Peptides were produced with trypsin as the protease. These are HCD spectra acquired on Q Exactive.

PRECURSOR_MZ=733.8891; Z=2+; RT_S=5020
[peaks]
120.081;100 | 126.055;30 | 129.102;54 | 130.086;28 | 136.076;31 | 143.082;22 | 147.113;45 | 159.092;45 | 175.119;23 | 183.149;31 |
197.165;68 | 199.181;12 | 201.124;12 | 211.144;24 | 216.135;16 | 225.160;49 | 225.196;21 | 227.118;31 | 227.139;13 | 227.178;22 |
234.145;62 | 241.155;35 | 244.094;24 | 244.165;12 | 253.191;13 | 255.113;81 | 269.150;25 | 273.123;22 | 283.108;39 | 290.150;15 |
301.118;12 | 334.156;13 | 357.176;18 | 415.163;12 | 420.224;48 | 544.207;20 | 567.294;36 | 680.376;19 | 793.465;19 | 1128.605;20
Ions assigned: 120.081 immonium F | 129.102 y1-H2O | 130.086 y1-NH3 | 143.082 a1 | 147.113 y1 | 159.092 immonium W | 199.181 internal IL-CO | 216.135 y2-H2O | 227.178 internal IL | 234.145 y2 | 244.094 internal NE | 290.150 a2 | 301.118 b2-NH3 | 334.156 internal FW | 357.176 internal NEI | 415.163 b3-NH3 | 420.224 y3 | 544.207 b4-NH3 | 567.294 y4 | 680.376 y5 | 793.465 y6
Candidate: (ac)-QFNEILLFWSK
ID confidence: moderate